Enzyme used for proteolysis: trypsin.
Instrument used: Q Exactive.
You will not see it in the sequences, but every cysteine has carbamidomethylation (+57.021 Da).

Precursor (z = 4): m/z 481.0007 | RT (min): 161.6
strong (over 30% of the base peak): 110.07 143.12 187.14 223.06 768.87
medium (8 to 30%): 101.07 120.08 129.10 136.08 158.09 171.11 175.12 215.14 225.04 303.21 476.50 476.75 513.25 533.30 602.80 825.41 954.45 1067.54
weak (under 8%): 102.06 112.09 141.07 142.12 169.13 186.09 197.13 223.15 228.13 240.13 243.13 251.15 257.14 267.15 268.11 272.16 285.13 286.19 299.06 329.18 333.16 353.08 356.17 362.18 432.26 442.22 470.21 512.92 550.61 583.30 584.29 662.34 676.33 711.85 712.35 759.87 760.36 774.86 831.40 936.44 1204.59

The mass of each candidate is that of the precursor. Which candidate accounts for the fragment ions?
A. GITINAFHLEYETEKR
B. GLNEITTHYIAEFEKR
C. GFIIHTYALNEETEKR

The answer is A. Matches (b and y ions) = 19 for A, 5 for B and 6 for C.

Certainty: 0.99
Fragment matches: a2 (143.12), internal IT-CO (187.14), imm. H (110.07), y12²⁺ (768.87), y2 (303.21), b2 (171.11), y1 (175.12), y7 (954.45), imm. F (120.08), y8 (1067.54), p-NH3⁴⁺ (476.75), y6 (825.41), y1-NH3 (158.09), p-H2O⁴⁺ (476.50), y9²⁺ (602.80), imm. Y (136.08), internal IT (215.14), y4 (533.30), y11²⁺+i (712.35), y14³⁺ (584.29), y10²⁺ (676.33), internal HL (251.15), internal HL-CO (223.15), internal NA (186.09), internal FH (285.13), imm. E (102.06), y12³⁺ (512.92), y9 (1204.59), y11²⁺ (711.85), y13³⁺ (550.61), internal NAFH (470.21), y12-NH3²⁺ (760.36), internal AFH (356.17), internal IT-H2O (197.13), internal NAF (333.16), y5 (662.34), internal FH-CO (257.14), y4²⁺ (267.15), y3 (432.26), y12-H2O²⁺ (759.87), b3 (272.16), y7-H2O (936.44), y2-NH3 (286.19), internal TIN (329.18), internal IN (228.13), imm. R-NH3 (112.09), internal LE (243.13)